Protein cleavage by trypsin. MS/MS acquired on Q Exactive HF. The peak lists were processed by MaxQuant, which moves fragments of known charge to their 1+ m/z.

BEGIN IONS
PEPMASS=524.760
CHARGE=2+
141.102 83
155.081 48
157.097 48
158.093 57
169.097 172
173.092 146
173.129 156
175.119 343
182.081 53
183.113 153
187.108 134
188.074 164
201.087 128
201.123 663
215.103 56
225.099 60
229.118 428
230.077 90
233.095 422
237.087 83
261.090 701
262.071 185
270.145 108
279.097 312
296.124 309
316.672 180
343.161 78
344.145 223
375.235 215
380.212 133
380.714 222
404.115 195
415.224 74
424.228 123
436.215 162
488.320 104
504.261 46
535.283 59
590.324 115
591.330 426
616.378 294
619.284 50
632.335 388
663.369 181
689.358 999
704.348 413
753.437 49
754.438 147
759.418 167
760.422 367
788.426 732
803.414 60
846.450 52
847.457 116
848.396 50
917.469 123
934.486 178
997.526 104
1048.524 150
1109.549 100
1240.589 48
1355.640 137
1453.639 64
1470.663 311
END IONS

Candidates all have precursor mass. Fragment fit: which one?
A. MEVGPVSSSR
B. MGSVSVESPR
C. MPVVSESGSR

(A)
Totals of matched b and y ions: 9 for A, 2 for B and 2 for C.

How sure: firm, 99%
Fragment assignments: 175.12 is y1 | 436.22 is y4 | 535.28 is y5 | 632.34 is y6 | 316.67 is y6(2+) | 689.36 is y7 | 788.43 is y8 | 917.47 is y9 | 261.09 is b2 | 158.09 is y1-NH3 | 233.10 is a2